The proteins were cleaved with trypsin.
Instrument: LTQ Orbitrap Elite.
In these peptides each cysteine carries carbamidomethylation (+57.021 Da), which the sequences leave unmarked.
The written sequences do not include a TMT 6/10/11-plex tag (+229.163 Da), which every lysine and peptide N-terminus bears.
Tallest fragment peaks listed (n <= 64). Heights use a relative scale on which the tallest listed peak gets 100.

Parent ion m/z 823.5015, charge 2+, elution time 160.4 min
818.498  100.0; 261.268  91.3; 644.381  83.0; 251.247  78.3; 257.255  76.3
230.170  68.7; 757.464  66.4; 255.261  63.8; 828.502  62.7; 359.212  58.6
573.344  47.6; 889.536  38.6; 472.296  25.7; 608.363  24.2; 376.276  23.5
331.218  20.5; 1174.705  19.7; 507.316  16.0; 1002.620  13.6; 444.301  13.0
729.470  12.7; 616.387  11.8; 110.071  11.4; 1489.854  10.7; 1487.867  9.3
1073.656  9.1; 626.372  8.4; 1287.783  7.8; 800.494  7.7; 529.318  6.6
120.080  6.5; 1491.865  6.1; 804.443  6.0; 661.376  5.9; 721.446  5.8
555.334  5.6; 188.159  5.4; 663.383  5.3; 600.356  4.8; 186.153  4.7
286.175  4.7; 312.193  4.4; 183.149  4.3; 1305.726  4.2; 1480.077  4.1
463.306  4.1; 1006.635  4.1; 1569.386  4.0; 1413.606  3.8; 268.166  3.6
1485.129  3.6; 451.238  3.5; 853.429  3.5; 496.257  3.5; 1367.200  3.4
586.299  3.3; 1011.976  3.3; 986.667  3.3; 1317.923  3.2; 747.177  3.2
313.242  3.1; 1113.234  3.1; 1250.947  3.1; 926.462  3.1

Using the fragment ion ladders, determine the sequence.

The precursor's neutral mass is 1644.988 Da, given m/z 823.5015 and charge 2+.

Here is the y series, read from the C-terminus and starting from water plus a proton (19.018):
y1 376.276: +357.258 = K(+229.16)
y2 507.316: +131.040 = M
y3 608.363: +101.047 = T
y4 721.446: +113.083 = L/I
y5 818.498: +97.052 = P
y6 889.536: +71.038 = A
y7 1002.620: +113.084 = L/I
y8 1073.656: +71.036 = A
y9 1174.705: +101.049 = T
y10 1287.783: +113.078 = L/I
Final y -> MH+: 358.21 = E with the terminal +229.16

b ions in order from the N-terminus, measured from a proton (1.007):
b1 359.212: +358.205 = E with the terminal +229.16
b2 472.296: +113.084 = L/I
b3 573.344: +101.048 = T
b4 644.381: +71.037 = A
b5 757.464: +113.083 = L/I
b6 828.502: +71.038 = A

Result: EITALAPLTMK, 1644.989 Da (calculated). The mass differences alone cannot distinguish L from I.

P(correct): 99%
Marked peaks: y1 +K 376.28 | y2 +M 507.32 | y3 +T 608.36 | y4 +L 721.45 | y5 +P 818.50 | y6 +A 889.54 | y7 +L 1002.62 | y8 +A 1073.66 | y9 +T 1174.71 | y10 +I 1287.78 | b1 +E 359.21 | b2 +I 472.30 | b3 +T 573.34 | b4 +A 644.38 | b5 +L 757.46 | b6 +A 828.50 | y5-H2O 800.49 | b3-H2O 555.33 | b4-H2O 626.37 | a1 331.22 | a2 444.30 | a4 616.39 | a5 729.47 | int ITA-H2O 268.17 | int ITA 286.18 | int PLT 312.19 | intact tag 230.17